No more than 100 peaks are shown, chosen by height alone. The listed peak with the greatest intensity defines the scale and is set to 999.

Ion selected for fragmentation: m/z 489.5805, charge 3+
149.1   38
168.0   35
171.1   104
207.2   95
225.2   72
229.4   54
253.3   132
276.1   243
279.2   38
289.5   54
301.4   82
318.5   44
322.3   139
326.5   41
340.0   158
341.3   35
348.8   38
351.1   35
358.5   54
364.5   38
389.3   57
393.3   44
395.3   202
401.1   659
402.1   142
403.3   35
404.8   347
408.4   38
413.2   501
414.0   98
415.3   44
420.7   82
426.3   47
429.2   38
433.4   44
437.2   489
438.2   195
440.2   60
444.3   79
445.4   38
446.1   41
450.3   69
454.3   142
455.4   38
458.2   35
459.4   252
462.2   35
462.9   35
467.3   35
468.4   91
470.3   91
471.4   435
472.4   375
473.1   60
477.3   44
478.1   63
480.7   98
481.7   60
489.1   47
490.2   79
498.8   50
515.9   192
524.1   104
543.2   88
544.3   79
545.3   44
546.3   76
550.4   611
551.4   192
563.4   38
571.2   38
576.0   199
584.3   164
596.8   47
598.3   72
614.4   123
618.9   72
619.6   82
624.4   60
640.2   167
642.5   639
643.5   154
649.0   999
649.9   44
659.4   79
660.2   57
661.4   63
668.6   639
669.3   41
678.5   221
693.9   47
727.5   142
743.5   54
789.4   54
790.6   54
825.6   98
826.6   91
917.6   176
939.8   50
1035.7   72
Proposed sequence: GIEDAGVFQLDFR
Confidence: very strong, 99%
Close rivals: none found
Chemical formula: C66H99N17O21; Calculated monoisotopic mass: 1465.7201 Da; Mass error: -0.3 ppm; Neutral mass: 1465.720 Da
Assigned peaks:
649.0 y11++
642.5 b7
550.4 y4
413.2 y6++
437.2 y3
459.4 b9++
678.5 y5
395.3 b8++
438.2 y3 isotope
515.9 b10++
551.4 y4 isotope
917.6 b9
640.2 y11-H2O++
584.3 y10++
340.0 y5++
643.5 b7 isotope
322.3 y2
171.1 b2
825.6 y6
543.2 b6
789.4 b8
462.9 y7++

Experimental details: The study's record names Bathymodiolus thermophilus and Bathymodiolus azoricus. enzyme=trypsin. The fragment scans are low resolution (about ±0.5 m/z).